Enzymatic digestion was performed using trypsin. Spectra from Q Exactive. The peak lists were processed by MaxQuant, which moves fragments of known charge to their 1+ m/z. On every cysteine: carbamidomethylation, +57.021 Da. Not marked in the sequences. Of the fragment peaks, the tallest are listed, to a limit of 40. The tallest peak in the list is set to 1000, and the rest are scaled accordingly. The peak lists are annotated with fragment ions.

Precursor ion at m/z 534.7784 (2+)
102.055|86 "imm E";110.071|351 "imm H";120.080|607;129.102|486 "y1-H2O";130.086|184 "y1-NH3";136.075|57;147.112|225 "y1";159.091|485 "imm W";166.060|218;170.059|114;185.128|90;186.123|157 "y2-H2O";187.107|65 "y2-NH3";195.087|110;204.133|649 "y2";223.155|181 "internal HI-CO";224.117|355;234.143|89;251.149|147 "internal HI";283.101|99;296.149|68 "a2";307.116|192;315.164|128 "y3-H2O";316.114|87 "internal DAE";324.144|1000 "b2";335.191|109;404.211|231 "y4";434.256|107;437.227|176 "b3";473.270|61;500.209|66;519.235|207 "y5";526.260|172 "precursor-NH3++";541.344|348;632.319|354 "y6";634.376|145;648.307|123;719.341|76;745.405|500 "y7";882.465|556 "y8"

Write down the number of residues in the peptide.
Number of residues: 9.

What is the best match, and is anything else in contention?
WHIIDAEGK 0.99

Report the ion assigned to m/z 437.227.
Peak m/z 437.227 -> b3: the first 3 residues (WHI), charge 1+.

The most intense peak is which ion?
The identity of the m/z 324.144 peak is b2: the first 2 residues (WH), charge 1+.

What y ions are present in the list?
y1, y2, y4, y5, y6, y7 and y8.

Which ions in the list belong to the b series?
b2 and b3.